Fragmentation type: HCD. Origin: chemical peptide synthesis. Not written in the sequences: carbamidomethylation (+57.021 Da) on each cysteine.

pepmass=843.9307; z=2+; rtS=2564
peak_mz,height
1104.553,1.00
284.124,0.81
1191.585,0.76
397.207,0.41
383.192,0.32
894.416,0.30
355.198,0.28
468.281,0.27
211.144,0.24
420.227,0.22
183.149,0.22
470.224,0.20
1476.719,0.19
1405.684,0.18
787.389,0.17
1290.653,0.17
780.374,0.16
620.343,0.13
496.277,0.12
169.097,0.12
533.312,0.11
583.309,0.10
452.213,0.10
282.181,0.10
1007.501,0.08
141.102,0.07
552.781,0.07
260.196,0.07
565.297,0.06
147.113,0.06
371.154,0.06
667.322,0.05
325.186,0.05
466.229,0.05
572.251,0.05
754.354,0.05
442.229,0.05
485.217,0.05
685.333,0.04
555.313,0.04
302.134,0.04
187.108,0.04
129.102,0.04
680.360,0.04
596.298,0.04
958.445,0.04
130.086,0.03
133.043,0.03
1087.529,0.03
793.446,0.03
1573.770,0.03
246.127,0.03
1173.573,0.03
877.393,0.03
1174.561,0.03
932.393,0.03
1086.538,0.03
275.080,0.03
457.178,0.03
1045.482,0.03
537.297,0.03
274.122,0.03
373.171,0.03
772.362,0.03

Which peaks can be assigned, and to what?
129.10 -> y1-H2O; 130.09 -> y1-NH3; 133.04 -> imm C(cam); 141.10 -> int(PA-CO); 147.11 -> y1; 169.10 -> int(PA); 183.15 -> a2; 187.11 -> int(VS); 211.14 -> b2; 246.13 -> int(LC-CO); 260.20 -> y2; 274.12 -> int(LC); 275.08 -> int(NC); 282.18 -> b3; 284.12 -> int(PAD); 302.13 -> int(DVS); 325.19 -> int(PIN); 373.17 -> int(ADVS); 383.19 -> int(PADV); 397.21 -> b4; 420.23 -> y3; 468.28 -> a5; 470.22 -> int(PADVS); 485.22 -> int(PINC); 496.28 -> b5; 533.31 -> y4; 552.78 -> y9²⁺; 555.31 -> a6; 565.30 -> b6-H2O; 572.25 -> int(PINCS); 583.31 -> b6; 596.30 -> y10²⁺; 620.34 -> y5; 680.36 -> b7; 685.33 -> int(PINCSL); 780.37 -> y6; 787.39 -> y14²⁺; 793.45 -> b8; 877.39 -> y7-NH3; 894.42 -> y7; 1007.50 -> y8; 1086.54 -> y9-H2O; 1087.53 -> y9-NH3; 1104.55 -> y9; 1173.57 -> y10-H2O; 1174.56 -> y10-NH3; 1191.59 -> y10; 1290.65 -> y11; 1405.68 -> y12; 1476.72 -> y13; 1573.77 -> y14

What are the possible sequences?
LPADVSPINCSLCLK
Certainty: confident, 99%